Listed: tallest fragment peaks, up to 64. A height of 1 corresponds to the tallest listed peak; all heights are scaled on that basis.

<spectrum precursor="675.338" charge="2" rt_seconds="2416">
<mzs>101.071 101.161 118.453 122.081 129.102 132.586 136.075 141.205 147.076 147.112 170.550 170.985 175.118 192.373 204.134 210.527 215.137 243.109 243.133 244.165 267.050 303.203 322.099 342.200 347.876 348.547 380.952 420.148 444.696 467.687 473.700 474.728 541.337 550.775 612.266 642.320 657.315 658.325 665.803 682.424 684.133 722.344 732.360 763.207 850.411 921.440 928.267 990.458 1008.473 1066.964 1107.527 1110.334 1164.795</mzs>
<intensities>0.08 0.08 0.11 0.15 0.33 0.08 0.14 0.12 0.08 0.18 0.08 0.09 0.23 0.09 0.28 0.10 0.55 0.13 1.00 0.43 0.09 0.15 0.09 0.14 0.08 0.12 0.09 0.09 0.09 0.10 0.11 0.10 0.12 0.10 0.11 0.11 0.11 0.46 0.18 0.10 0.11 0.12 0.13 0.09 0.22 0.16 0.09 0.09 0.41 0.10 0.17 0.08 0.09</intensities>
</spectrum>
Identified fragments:
101.071,imm Q
129.102,y1-H2O+
147.112,y1+
204.134,y2+
215.137,a2+
243.133,b2+
303.203,y3+
342.200,b3+
420.148,internal NSW(diox)
722.344,y6+
850.411,y7+
921.440,y8+
990.458,y9-H2O+
1008.473,y9+
1107.527,y10+
Best match: IEVSAQNSW(diox)VGK [fairly high, 85%]; else none of these [very low, 15%]
PTMs: dioxidation on W9 | Monoisotopic mass: 1348.6623 Da | Cleavages seen: 8 of 11 | Residues the ladder does not order: I1-E2, N7-W9

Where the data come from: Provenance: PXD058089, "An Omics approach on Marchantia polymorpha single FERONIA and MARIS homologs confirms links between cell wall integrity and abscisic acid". The sample was taken from Marchantia polymorpha. Recorded for this sample: run type: fraction series; material: thallus with rhizoids; pooled conditions: Tak-1, Tak-2, Mpfer-1, Mpmri-1; extract: strong cation exchange fractionation; fraction: SCX fraction 6. Digestion: trypsin. Instrument: Q Exactive Plus, HCD.